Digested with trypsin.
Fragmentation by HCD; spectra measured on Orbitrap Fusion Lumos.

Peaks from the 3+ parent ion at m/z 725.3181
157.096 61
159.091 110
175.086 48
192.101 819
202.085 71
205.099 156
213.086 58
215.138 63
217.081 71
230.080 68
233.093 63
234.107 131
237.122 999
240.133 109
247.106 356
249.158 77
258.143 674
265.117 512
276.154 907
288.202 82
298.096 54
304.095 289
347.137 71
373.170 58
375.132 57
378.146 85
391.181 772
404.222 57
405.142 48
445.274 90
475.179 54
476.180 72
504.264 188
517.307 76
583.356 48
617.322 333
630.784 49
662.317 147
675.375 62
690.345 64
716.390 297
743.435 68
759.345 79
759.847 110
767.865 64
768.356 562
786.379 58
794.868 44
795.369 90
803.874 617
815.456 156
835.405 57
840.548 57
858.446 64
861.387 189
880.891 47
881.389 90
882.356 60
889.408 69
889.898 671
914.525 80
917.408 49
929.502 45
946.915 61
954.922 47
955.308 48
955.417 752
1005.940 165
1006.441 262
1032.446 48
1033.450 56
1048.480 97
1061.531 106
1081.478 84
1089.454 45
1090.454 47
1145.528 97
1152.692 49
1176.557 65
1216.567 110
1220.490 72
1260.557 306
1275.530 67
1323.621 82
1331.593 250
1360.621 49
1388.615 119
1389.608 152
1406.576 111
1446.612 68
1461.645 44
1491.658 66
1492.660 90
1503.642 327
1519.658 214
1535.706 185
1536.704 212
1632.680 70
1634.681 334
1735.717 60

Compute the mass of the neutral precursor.
It comes to 2172.932 Da, via (m/z − 1.00728) × 3.

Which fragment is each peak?
y2 +EK at 276.154, y3 +N[+0.9840] at 391.181, y4 +L at 504.264, y5 +W at 690.345, y8 +RSQ at 1061.531, y9 +D at 1176.557, y10 +F at 1323.621, y10(2+) at 662.317, y12 +PD at 1535.706, y12(2+) at 768.356, y13(2+) +A at 803.874, y14(2+) +D at 861.387, y15(2+) +G at 889.898, y16(2+) +M at 955.417, y17(2+) +T at 1005.940, b2 +YT at 265.117, y2-H2O at 258.143, y3-H2O at 373.170, y12-H2O(2+) at 759.345, y12-NH3(2+) at 759.847, y13-H2O(2+) at 794.868, y15-H2O(2+) at 880.891, y15-NH3(2+) at 881.389, b2-H2O at 247.106, b3-H2O at 378.146, a2 at 237.122, internal TM-CO at 205.099, internal PD at 213.086, internal TM at 233.093, internal MGD at 304.095, internal MGDA at 375.132, internal TMGD at 405.142, internal PDFD at 475.179, imm(W) at 159.091, y17(2+) 13C at 1006.441, y12 13C at 1536.704

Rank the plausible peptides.
YTMGDAPDFDRSQWLN[+0.9840]EK
Posterior probability: 99%
Alternative assignments: none close